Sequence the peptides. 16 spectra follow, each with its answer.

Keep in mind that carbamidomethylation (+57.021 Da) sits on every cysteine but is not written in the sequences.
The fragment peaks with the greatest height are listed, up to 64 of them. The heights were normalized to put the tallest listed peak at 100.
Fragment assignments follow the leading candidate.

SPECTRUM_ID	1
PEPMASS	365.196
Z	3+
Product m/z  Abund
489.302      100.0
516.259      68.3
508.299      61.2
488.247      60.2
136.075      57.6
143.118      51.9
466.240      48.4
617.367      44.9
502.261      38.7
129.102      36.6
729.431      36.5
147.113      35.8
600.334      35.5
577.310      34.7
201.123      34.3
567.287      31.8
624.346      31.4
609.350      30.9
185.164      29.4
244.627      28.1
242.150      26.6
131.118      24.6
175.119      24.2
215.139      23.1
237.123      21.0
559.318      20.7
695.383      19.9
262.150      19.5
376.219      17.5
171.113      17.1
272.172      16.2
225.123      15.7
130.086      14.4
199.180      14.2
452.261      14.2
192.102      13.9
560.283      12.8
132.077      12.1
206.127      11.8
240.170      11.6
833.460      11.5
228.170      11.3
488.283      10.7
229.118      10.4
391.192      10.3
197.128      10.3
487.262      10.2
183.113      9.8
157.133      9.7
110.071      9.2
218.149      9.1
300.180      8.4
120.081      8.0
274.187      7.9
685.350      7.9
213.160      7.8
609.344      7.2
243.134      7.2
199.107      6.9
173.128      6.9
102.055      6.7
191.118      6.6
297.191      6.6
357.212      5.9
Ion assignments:
175.119: y1 +R
274.187: y2 +V
206.127: y3++ +H
508.299: y4 +P
609.344: y5 +T
833.460: y7-H2O
102.055: Imm-E
110.071: Imm-H
First choice: NQEITPHVR (very likely)
Modifications: none
Theoretical neutral mass: 1092.5676 Da
Precursor neutral mass: 1092.566 Da
Order not fixed by the main ion series: N1-I4

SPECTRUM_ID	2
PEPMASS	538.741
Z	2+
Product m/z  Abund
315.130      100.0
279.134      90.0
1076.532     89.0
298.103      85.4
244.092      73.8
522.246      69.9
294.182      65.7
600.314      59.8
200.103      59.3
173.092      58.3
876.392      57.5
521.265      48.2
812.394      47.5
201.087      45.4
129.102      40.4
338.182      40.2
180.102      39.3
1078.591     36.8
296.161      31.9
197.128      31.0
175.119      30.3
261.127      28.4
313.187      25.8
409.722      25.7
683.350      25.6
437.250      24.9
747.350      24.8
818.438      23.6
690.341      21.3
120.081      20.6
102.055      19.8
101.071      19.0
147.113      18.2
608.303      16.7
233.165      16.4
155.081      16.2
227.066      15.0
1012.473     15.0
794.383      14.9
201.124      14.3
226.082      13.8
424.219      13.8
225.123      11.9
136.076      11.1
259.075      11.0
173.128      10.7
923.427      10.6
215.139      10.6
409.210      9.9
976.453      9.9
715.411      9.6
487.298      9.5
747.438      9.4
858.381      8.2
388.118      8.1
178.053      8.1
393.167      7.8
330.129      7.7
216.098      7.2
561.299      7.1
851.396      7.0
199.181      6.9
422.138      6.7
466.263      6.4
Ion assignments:
175.119: y1 +R
338.182: y2 +Y
437.250: y3 +V
600.314: y4 +Y
747.350: y5 +M[Oxidation]
876.392: y6 +E
201.087: b2 +AE
330.129: b3 +E
683.350: y5-CH4SO
812.394: y6-CH4SO
858.381: y6-H2O
173.092: a2
102.055: Imm-E
136.076: Imm-Y
First choice: AEEM[Oxidation]YVYR (near certain)
Modifications: oxidation on M4
Theoretical neutral mass: 1075.4644 Da
Precursor neutral mass: 1075.467 Da
Order not fixed by the main ion series: A1-E2

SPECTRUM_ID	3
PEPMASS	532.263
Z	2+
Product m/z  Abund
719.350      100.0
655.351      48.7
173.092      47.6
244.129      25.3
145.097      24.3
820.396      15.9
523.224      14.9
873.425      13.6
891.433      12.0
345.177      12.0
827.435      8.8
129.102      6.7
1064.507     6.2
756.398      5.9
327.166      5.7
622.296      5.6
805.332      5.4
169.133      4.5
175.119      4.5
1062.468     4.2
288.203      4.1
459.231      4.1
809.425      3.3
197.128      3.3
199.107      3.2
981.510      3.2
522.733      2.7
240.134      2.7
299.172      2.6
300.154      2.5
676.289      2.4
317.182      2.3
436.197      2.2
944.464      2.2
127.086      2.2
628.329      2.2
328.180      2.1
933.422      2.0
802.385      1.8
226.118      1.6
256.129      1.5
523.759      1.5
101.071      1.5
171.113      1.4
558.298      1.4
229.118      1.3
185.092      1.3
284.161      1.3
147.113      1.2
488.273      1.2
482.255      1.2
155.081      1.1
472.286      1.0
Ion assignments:
175.119: y1 +R
436.197: y4 +GGM[Oxidation]
523.224: y5 +S
622.296: y6 +V
719.350: y7 +P
820.396: y8 +T
891.433: y9 +A
173.092: b2 +TA
244.129: b3 +A
345.177: b4 +T
628.329: b7 +PVS
459.231: y5-CH4SO
558.298: y6-CH4SO
655.351: y7-CH4SO
756.398: y8-CH4SO
802.385: y8-H2O
827.435: y9-CH4SO
873.425: y9-H2O
944.464: y10-H2O
155.081: b2-H2O
226.118: b3-H2O
327.166: b4-H2O
145.097: a2
317.182: a4
169.133: internal PV-CO
171.113: internal TP-CO
197.128: internal PV
199.107: internal TP
284.161: internal PVS
First choice: TAATPVSGGM[Oxidation]R (near certain)
Modifications: oxidation on M10
Theoretical neutral mass: 1062.5128 Da
Precursor neutral mass: 1062.511 Da
Order not fixed by the main ion series: T1-A2, G8-M10

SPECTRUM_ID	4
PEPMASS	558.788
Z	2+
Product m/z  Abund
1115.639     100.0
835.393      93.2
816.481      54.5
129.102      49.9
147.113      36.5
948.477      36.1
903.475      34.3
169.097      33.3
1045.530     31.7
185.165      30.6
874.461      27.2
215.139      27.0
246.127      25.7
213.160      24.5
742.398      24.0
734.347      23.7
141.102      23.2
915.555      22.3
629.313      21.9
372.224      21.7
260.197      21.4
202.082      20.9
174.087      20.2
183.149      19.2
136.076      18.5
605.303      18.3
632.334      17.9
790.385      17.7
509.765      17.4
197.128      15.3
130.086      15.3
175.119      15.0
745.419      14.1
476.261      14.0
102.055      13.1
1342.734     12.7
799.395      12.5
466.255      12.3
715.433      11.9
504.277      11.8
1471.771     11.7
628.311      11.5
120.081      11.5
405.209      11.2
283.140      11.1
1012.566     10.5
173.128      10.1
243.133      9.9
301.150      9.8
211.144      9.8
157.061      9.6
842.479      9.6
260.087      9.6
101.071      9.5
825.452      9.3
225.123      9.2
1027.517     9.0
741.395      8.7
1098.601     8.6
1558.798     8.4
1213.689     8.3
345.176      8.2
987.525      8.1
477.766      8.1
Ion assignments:
175.119: y1 +R
476.261: y4 +FPG
605.303: y5 +E
734.347: y6 +E
835.393: y7 +T
948.477: y8 +I
1045.530: y9 +P
169.097: b2 +AP
1027.517: y9-H2O
141.102: a2
102.055: Imm-E
120.081: Imm-F
First choice: APITEEFPGR (near certain)
Modifications: none
Theoretical neutral mass: 1115.5611 Da
Precursor neutral mass: 1115.561 Da
Order not fixed by the main ion series: F7-G9

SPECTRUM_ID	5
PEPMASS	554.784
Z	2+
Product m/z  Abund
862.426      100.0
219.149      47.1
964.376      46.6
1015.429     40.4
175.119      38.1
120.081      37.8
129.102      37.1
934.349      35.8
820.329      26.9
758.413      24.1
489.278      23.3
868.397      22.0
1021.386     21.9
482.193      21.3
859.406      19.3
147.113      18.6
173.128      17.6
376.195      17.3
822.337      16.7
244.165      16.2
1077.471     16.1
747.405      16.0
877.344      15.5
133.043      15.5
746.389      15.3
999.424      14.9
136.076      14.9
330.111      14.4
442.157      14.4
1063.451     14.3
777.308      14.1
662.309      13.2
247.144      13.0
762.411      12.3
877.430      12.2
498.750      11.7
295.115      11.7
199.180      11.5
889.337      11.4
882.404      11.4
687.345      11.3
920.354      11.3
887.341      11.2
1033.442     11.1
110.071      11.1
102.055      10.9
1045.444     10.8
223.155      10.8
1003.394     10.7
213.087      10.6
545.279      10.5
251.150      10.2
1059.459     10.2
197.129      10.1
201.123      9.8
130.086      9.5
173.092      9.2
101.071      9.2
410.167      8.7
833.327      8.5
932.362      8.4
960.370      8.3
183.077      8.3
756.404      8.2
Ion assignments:
175.119: y1 +R
662.309: y5
862.426: y7 +SI
247.144: b2 +FV
219.149: a2
102.055: Imm-E
120.081: Imm-F
First choice: FVSIDDEKR (very likely)
Modifications: none
Theoretical neutral mass: 1107.5560 Da
Protein: S-norcoclaurine synthase-like (LOC104229420, A0A1U7WST1)
Precursor neutral mass: 1107.553 Da
Order not fixed by the main ion series: F1-V2, S3-I4, D5-K8

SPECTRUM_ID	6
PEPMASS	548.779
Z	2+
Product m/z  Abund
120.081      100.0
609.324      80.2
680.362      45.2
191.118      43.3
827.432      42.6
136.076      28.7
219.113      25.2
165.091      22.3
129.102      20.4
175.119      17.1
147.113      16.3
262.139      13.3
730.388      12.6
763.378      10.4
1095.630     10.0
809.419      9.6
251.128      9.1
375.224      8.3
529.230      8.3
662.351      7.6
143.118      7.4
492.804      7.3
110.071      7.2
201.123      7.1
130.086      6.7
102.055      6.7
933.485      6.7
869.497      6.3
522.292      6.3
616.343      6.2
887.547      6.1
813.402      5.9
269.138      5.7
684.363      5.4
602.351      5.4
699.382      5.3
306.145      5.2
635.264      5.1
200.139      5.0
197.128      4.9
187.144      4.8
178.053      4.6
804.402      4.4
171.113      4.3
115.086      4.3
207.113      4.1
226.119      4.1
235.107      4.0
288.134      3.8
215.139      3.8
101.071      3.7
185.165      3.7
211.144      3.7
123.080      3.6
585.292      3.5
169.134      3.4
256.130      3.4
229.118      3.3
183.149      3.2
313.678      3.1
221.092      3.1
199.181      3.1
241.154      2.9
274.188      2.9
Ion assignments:
175.119: y1 +R
274.188: y2 +V
616.343: y5 +DNL
763.378: y6 +M[Oxidation]
933.485: y8 +GI
221.092: b2 +YG
699.382: y6-CH4SO
136.076: Imm-Y
First choice: YGIM[Oxidation]DNLVR (very likely)
Modifications: oxidation on M4
Theoretical neutral mass: 1095.5383 Da
Precursor neutral mass: 1095.543 Da
Order not fixed by the main ion series: D5-L7

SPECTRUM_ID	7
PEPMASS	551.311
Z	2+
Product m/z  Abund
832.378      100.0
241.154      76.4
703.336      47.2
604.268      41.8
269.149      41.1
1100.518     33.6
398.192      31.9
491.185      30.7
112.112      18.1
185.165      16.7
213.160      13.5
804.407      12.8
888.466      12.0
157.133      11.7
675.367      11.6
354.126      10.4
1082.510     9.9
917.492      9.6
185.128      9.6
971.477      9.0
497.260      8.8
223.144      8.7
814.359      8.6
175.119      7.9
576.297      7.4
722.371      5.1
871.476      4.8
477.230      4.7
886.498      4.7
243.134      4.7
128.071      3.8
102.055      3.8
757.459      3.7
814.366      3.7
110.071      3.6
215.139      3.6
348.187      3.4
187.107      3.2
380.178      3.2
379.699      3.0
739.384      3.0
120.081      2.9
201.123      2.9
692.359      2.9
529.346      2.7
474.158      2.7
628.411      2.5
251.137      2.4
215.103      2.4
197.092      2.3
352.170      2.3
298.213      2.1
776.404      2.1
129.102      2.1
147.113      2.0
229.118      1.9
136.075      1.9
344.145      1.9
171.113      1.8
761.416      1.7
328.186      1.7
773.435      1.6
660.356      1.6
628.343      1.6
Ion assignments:
147.113: y1 +K
348.187: y4 +SGG
477.230: y5 +E
576.297: y6 +V
675.367: y7 +V
804.407: y8 +E
917.492: y9 +L
185.128: b2 +AL
298.213: b3 +L
129.102: y1-H2O
187.107: y2-NH3
157.133: a2
102.055: Imm-E
First choice: ALLEVVESGGK (very likely)
Modifications: none
Theoretical neutral mass: 1100.6077 Da
Precursor neutral mass: 1100.607 Da
Order not fixed by the main ion series: A1-L2, S8-G10

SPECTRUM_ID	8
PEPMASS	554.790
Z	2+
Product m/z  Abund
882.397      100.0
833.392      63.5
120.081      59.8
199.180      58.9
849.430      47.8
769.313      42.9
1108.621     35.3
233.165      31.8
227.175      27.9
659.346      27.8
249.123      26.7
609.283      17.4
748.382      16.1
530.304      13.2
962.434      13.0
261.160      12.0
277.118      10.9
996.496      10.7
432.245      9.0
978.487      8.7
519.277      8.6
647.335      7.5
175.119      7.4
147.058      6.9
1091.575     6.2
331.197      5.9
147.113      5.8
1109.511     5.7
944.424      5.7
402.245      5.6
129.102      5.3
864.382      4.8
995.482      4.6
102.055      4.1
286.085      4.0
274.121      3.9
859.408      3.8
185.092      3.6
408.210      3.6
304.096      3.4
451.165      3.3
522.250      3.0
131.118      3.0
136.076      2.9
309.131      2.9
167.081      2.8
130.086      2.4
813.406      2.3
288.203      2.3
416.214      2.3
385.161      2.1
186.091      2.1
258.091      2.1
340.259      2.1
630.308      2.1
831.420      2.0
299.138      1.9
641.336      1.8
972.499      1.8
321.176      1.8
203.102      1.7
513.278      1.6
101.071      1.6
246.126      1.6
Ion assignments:
147.113: y1 +K
321.176: y3 +SS
408.210: y4 +S
522.250: y5 +N
609.283: y6 +S
769.313: y7 +C
385.161: y7++
882.397: y8 +L
995.482: y9 +I
227.175: b2 +LI
340.259: b3 +L
129.102: y1-H2O
130.086: y1-NH3
864.382: y8-H2O
199.180: a2
First choice: LILCSNSSSK (very likely)
Modifications: only the fixed ones
Theoretical neutral mass: 1107.5594 Da
Precursor neutral mass: 1107.565 Da
Order not fixed by the main ion series: none

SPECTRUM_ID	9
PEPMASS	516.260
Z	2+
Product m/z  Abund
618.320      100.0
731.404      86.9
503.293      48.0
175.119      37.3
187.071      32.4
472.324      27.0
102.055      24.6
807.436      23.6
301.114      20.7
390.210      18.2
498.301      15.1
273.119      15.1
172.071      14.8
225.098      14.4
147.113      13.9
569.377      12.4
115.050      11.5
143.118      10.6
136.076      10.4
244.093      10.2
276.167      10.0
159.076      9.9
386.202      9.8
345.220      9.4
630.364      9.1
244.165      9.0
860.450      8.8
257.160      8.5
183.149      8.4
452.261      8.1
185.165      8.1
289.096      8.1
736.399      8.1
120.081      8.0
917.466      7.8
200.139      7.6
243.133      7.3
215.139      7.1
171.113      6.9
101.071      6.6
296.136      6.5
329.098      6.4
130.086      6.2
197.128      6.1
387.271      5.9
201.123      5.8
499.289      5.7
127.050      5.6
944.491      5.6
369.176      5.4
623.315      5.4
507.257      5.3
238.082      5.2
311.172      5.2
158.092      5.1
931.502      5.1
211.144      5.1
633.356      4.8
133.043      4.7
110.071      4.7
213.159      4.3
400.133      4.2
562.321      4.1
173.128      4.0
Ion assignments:
175.119: y1 +R
276.167: y2 +T
390.210: y3 +N
503.293: y4 +L
618.320: y5 +D
731.404: y6 +L
860.450: y7 +E
917.466: y8 +G
115.050: b2 +GG
172.071: b3 +G
301.114: b4 +E
158.092: y1-NH3
273.119: a4
507.257: p-H2O++
159.076: internal GE-CO
187.071: internal GE
215.139: internal EL-CO
243.133: internal EL
244.093: internal GGE
102.055: Imm-E
First choice: GGGELDLNTR (near certain)
Modifications: none
Theoretical neutral mass: 1030.5043 Da
Precursor neutral mass: 1030.505 Da
Order not fixed by the main ion series: none

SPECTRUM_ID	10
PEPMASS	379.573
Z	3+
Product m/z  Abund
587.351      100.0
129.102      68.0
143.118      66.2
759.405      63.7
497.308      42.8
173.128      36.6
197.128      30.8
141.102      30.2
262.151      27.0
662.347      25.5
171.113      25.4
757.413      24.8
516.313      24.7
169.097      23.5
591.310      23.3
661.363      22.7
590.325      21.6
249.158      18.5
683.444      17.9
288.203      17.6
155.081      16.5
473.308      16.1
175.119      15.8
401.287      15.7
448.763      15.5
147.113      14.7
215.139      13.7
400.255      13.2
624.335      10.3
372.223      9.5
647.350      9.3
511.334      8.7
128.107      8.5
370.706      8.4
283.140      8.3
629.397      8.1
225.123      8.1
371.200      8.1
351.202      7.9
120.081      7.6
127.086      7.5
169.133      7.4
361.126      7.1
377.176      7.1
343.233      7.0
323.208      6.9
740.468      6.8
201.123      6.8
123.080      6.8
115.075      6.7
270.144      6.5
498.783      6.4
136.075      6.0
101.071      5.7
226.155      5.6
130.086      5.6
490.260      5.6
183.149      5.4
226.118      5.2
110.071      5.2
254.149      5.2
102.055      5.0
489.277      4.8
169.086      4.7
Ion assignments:
147.113: y1 +K
473.308: y4 +PTK
683.444: y6 +PL
201.123: b2 +TV
129.102: y1-H2O
130.086: y1-NH3
173.128: a2
First choice: TVGPVPLPTKK (very likely)
Modifications: none
Theoretical neutral mass: 1135.6965 Da
Precursor neutral mass: 1135.697 Da
Order not fixed by the main ion series: T1-V2, G3-V5, P6-L7, P8-K10

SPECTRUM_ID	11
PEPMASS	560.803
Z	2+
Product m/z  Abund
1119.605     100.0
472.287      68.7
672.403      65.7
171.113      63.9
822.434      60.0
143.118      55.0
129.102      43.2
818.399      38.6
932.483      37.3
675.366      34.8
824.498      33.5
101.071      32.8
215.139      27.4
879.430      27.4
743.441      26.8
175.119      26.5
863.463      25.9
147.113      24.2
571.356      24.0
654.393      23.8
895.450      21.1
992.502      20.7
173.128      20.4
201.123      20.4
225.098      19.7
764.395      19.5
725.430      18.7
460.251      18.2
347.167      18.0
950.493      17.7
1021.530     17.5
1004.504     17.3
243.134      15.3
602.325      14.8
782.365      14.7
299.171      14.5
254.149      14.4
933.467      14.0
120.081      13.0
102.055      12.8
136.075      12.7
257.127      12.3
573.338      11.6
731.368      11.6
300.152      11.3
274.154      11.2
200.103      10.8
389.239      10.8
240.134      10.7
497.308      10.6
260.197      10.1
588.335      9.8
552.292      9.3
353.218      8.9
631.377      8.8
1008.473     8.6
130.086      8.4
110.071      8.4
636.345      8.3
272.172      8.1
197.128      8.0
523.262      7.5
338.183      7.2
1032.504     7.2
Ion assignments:
147.113: y1 +K
389.239: y3 +IE
588.335: y5 +AQ
675.366: y6 +S
338.183: y6++
822.434: y7 +F
950.493: y8 +Q
1021.530: y9 +A
171.113: b2 +VA
299.171: b3 +Q
129.102: y1-H2O
130.086: y1-NH3
932.483: y8-H2O
933.467: y8-NH3
1004.504: y9-NH3
143.118: a2
552.292: p-NH3++
101.071: Imm-Q
102.055: Imm-E
120.081: Imm-F
First choice: VAQFSAQIEK (near certain)
Modifications: none
Theoretical neutral mass: 1119.5924 Da
Precursor neutral mass: 1119.591 Da
Order not fixed by the main ion series: A6-Q7, I8-E9

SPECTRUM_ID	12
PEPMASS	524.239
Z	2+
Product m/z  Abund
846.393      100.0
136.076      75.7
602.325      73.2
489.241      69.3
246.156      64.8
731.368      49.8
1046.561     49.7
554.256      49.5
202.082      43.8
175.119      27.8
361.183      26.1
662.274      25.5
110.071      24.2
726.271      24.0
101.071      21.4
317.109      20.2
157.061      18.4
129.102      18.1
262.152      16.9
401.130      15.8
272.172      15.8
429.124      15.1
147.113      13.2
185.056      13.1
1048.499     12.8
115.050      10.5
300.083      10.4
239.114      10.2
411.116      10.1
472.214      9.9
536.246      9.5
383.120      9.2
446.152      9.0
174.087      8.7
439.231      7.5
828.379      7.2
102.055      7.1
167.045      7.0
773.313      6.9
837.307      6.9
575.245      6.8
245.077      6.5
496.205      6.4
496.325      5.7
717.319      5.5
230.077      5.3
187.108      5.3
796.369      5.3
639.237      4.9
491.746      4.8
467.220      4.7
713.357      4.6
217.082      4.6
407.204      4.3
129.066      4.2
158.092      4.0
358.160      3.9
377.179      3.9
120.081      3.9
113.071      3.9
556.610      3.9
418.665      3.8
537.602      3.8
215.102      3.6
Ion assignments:
175.119: y1 +R
246.156: y2 +A
361.183: y3 +D
489.241: y4 +Q
602.325: y5 +L
731.368: y6 +E
846.393: y7 +D
202.082: b2 +SN
317.109: b3 +D
446.152: b4 +E
158.092: y1-NH3
472.214: y4-NH3
713.357: y6-H2O
828.379: y7-H2O
185.056: b2-NH3
300.083: b3-NH3
429.124: b4-NH3
174.087: a2
217.082: internal DE-CO
230.077: internal ND
245.077: internal DE
358.160: internal DEL
101.071: Imm-Q
102.055: Imm-E
First choice: SNDELQDAR (near certain)
Modifications: none
Theoretical neutral mass: 1046.4629 Da
Precursor neutral mass: 1046.463 Da
Order not fixed by the main ion series: S1-N2

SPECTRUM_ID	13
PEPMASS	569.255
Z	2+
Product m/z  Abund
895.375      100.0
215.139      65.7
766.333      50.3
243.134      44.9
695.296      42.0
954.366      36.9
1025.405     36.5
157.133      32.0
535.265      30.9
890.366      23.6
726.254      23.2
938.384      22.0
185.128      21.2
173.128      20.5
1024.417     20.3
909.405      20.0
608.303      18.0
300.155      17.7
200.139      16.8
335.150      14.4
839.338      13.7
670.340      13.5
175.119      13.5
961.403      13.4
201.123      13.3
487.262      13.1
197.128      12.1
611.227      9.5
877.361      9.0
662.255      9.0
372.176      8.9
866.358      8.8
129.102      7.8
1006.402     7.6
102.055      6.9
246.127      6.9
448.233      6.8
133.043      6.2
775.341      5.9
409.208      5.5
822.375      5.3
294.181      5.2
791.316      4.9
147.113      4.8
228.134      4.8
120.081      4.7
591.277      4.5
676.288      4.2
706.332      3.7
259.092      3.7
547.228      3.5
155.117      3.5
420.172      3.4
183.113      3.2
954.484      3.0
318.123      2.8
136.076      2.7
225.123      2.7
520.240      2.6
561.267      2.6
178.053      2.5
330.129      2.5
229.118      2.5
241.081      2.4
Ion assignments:
175.119: y1 +R
335.150: y2 +C
448.233: y3 +L
535.265: y4 +S
695.296: y5 +C
766.333: y6 +A
895.375: y7 +E
1024.417: y8 +E
243.134: b2 +LE
372.176: b3 +E
318.123: y2-NH3
877.361: y7-H2O
1006.402: y8-H2O
225.123: b2-H2O
215.139: a2
173.128: internal SL-CO
183.113: internal SL-H2O
201.123: internal SL
241.081: internal EE-H2O
259.092: internal EE
330.129: internal EEA
102.055: Imm-E
133.043: Imm-C(cam)
First choice: LEEACSLCR (near certain)
Modifications: only the fixed ones
Theoretical neutral mass: 1136.4954 Da
Precursor neutral mass: 1136.495 Da
Order not fixed by the main ion series: none

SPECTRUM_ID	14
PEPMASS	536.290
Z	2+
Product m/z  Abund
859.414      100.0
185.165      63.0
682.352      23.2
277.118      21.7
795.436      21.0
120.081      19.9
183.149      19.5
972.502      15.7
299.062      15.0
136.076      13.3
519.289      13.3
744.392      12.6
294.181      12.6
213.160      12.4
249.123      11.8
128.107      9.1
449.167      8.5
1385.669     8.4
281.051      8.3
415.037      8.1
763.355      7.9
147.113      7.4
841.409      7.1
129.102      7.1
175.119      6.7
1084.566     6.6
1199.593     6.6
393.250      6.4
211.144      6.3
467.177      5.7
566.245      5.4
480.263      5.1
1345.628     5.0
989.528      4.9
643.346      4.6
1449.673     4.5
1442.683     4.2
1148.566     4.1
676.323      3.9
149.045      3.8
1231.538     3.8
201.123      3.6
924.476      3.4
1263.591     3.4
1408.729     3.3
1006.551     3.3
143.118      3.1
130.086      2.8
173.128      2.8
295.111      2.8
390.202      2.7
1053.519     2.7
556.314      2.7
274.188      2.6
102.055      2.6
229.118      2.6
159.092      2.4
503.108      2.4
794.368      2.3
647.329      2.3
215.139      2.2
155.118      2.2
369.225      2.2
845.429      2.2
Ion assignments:
147.113: y1 +K
294.181: y2 +F
393.250: y3 +V
556.314: y4 +Y
643.346: y5 +S
744.392: y6 +T
859.414: y7 +D
972.502: y8 +I
213.160: b2 +VI
129.102: y1-H2O
130.086: y1-NH3
841.409: y7-H2O
185.165: a2
201.123: internal ID-CO
229.118: internal ID
467.177: internal DTSY
120.081: Imm-F
136.076: Imm-Y
First choice: VIDTSYVFK (near certain)
Modifications: none
Theoretical neutral mass: 1070.5648 Da
Precursor neutral mass: 1070.565 Da
Order not fixed by the main ion series: none

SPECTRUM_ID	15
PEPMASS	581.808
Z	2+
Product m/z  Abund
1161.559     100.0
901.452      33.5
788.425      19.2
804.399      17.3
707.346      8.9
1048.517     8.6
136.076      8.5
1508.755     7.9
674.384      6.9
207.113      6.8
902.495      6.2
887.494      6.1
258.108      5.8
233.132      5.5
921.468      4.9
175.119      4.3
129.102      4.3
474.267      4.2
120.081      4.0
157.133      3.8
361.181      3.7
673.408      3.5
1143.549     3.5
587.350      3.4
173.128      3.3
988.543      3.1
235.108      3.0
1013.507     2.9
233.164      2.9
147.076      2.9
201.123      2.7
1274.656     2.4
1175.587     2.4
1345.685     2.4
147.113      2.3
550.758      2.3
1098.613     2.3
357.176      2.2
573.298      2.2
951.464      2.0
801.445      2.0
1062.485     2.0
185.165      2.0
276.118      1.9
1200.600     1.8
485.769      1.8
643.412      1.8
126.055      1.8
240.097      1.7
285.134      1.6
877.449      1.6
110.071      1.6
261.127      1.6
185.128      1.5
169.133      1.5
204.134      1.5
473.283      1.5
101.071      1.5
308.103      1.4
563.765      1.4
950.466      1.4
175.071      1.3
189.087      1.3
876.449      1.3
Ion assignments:
175.119: y1 +R
361.181: y3 +GE
474.267: y4 +I
587.350: y5 +I
674.384: y6 +S
788.425: y7 +N
887.494: y8 +V
988.543: y9 +T
175.071: b2 +SS
276.118: b3 +T
485.769: y9-H2O++
258.108: b3-H2O
357.176: b4-H2O
147.076: a2
573.298: p-NH3++
First choice: SSTVNSIIGER (very likely); or SSTVNSILGER (long shot)
Modifications: none
Theoretical neutral mass: 1161.5990 Da
Precursor neutral mass: 1161.601 Da
Order not fixed by the main ion series: G9-E10

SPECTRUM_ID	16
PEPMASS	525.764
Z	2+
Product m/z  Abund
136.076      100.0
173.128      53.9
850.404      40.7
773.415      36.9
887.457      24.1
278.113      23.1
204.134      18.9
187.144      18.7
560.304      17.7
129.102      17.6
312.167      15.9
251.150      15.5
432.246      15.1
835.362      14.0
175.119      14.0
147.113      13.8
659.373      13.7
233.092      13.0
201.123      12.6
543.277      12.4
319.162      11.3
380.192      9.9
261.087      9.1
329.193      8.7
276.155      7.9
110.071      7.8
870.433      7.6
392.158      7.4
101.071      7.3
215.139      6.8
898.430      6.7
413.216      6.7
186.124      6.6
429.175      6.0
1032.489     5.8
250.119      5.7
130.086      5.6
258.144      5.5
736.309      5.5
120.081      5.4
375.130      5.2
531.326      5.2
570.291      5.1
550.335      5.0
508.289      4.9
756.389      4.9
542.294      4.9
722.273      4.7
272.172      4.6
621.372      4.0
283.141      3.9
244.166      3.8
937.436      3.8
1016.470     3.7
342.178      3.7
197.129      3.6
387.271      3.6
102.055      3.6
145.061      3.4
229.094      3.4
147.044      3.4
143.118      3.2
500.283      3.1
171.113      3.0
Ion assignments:
147.113: y1 +K
204.134: y2 +G
319.162: y3 +D
432.246: y4 +L
560.304: y5 +Q
659.373: y6 +V
773.415: y7 +N
887.457: y8 +N
278.113: b2 +YN
392.158: b3 +N
129.102: y1-H2O
130.086: y1-NH3
186.124: y2-H2O
542.294: y5-H2O
543.277: y5-NH3
756.389: y7-NH3
870.433: y8-NH3
261.087: b2-NH3
375.130: b3-NH3
250.119: a2
229.094: internal NN
342.178: internal NVQ
101.071: Imm-Q
136.076: Imm-Y
First choice: YNNVQLDGK (very likely)
Modifications: none
Theoretical neutral mass: 1049.5142 Da
Precursor neutral mass: 1049.513 Da
Order not fixed by the main ion series: none

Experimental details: The sample analysed here came from Nicotiana benthamiana. Formaldehyde-fixed leaves; FANS then FAPS of CoilinA-GFP particles, ultracentrifugation; or TurboID biotin labelling with streptavidin enrichment. SDS-PAGE in-gel digestion, C18 StageTips; nanoLC-MS/MS on Exploris 480 (top20 HCD) or Q Exactive HF (top7). Digested with trypsin. Multiply charged fragments may be listed at their singly charged m/z, since the data were charge-deconvoluted.